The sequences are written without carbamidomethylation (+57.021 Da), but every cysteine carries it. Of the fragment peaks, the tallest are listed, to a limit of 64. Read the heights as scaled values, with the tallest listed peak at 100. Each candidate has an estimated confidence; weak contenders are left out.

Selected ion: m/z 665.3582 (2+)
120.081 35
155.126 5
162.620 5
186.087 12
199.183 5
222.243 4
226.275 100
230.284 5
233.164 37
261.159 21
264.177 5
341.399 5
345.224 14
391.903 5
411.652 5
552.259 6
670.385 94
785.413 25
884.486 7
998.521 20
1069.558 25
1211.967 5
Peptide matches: {"FLANVDPIDVAR": "probable, 90%"}
Explained intensity: 65%; Bond coverage: 6 of 11; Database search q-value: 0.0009; Taxon: Chlamydomonas reinhardtii; Measured neutral mass: 1328.702 Da; Order not shown by the fragments: F1-L2, P7-D9, V10-R12
Fragment assignments: 120.08 = imm F, 186.09 = int. AN, 233.16 = a2, 261.16 = b2, 345.22 = y3, 670.39 = y6, 785.41 = y7, 884.49 = y8, 998.52 = y9, 1069.56 = y10

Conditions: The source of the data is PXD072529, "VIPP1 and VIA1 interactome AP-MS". Organisms in this study: Synechocystis sp. PCC 6803 and Chlamydomonas reinhardtii. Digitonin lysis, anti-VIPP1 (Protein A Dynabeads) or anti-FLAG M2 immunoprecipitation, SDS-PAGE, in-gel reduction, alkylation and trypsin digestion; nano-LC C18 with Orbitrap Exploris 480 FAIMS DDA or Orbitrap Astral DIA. Experimental condition: extract: co-immunoprecipitation eluate, in-gel trypsin digest. Proteins were digested with trypsin. Fragmentation technique: HCD.